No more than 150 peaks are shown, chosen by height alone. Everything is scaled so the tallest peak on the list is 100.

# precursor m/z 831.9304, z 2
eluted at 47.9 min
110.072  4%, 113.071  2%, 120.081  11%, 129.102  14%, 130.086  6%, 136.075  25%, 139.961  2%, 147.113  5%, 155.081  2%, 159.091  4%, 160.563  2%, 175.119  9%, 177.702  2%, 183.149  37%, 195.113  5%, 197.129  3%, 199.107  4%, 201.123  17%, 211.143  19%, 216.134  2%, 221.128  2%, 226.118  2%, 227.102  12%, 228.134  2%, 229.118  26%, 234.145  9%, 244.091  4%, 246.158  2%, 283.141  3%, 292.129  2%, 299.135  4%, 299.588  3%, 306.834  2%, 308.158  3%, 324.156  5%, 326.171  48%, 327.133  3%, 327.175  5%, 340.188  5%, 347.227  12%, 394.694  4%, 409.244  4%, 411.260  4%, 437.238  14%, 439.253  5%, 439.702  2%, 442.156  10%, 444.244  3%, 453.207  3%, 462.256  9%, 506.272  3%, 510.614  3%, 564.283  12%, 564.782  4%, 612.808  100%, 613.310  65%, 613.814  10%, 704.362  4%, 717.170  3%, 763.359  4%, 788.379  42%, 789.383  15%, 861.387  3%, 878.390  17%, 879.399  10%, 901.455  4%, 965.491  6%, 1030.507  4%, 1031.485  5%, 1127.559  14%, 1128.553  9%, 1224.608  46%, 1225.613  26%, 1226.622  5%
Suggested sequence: DLPLPPELPGGDDLSK - 0.99
Chemical formula: C74H119N17O26
Theoretical neutral mass: 1661.8512 Da
Precursor error: -3.0 ppm
Cleavages seen: 11 of 15
Fragment annotation:
| m/z | ion |
|---|---|
| 129.102 | y1-H2O+ |
| 130.086 | y1-NH3+ |
| 147.113 | y1+ |
| 155.081 | int PG |
| 183.149 | int LP-CO |
| 195.113 | int PP |
| 199.107 | int PE-CO |
| 201.123 | a2+ |
| 211.143 | int LP |
| 216.134 | y2-H2O+ |
| 227.102 | int PE |
| 229.118 | b2+ |
| 234.145 | y2+ |
| 308.158 | b3-H2O+ |
| 324.156 | int PPE |
| 326.171 | b3+ |
| 327.133 | int PGGD |
| 327.175 | b3+ isotope |
| 340.188 | int PEL |
| 347.227 | y3+ |
| 394.694 | y8++ |
| 411.260 | a4+ |
| 437.238 | int LPPE |
| 439.253 | b4+ |
| 442.156 | int PGGDD |
| 444.244 | y4-H2O+ |
| 462.256 | y4+ |
| 564.283 | y11++ |
| 564.782 | y11++ isotope |
| 612.808 | y12++ |
| 613.310 | y12++ isotope |
| 613.814 | y12++ 2nd isotope |
| 788.379 | y8+ |
| 789.383 | y8+ isotope |
| 901.455 | y9+ |
| 1030.507 | y10+ |
| 1127.559 | y11+ |
| 1128.553 | y11+ isotope |
| 1224.608 | y12+ |
| 1225.613 | y12+ isotope |
| 1226.622 | y12+ 2nd isotope |

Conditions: Organism: Homo sapiens. The method of fragmentation was HCD.